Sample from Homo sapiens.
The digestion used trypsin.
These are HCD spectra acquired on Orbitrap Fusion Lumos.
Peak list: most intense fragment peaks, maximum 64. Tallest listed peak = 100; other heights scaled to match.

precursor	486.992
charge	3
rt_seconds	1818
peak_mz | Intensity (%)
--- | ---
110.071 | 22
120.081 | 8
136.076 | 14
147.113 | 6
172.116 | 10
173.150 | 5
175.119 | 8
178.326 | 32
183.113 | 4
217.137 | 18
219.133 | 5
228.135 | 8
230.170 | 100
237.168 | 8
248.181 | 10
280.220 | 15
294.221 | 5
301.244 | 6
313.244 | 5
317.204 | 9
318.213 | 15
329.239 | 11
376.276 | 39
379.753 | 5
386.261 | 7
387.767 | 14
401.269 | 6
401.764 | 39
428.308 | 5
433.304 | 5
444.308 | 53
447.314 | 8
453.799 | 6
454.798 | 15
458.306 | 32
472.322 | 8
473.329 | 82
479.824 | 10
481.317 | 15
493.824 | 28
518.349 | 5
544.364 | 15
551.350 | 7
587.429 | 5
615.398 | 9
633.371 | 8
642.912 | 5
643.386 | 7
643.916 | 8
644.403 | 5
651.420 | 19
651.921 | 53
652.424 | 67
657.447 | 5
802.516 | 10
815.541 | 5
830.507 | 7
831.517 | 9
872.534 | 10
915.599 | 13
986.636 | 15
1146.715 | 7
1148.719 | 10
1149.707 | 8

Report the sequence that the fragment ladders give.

The precursor ion at m/z 486.992 carries charge 3+, so its neutral mass is 1457.954 Da.

In the y series, reading runs from the C-terminus and begins at water plus a proton (19.018):
y1 376.276: +357.258 = K(+229.16)
y2 473.329: +97.053 = P
y3 544.364: +71.035 = A
y4 657.447: +113.083 = L/I
y6 872.534: +215.087 = a gap that may be N + T, or Q + S (this step gives no order)
What remains between the final y ion and the whole peptide (MH+)? 586.43 = K(+229.16) with the terminal +229.16

The b series is read from the N-terminus and starts from a proton (1.007):
b1 587.429: +586.422 = K(+229.16) with the terminal +229.16
b3 802.516: +215.087 = a gap that may be N + T, or Q + S (this step gives no order)
b4 915.599: +113.083 = L/I
b5 986.636: +71.037 = A
Step from the last b ion to MH+ less water: 454.31 = a gap that may be K(+229.16) + P (this step gives no order)

That gives [TMT6plex]-K[TMT6plex]<gap 215.087>LAPK[TMT6plex]; these steps do not settle the rest. L is written for L/I.

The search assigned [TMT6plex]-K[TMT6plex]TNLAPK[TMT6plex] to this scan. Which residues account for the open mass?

- TN: calculated 215.091, observed 215.087
Peptide mass: 1457.954 Da (calculated).

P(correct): 99%
Peak annotations: 376.28 y1, 473.33 y2, 237.17 y2++, 544.36 y3, 657.45 y4, 872.53 y6, 587.43 b1, 294.22 b1++, 802.52 b3, 401.76 b3++, 915.60 b4, 458.31 b4++, 986.64 b5, 493.82 b5++, 481.32 prec-NH3+++, 230.17 tag ion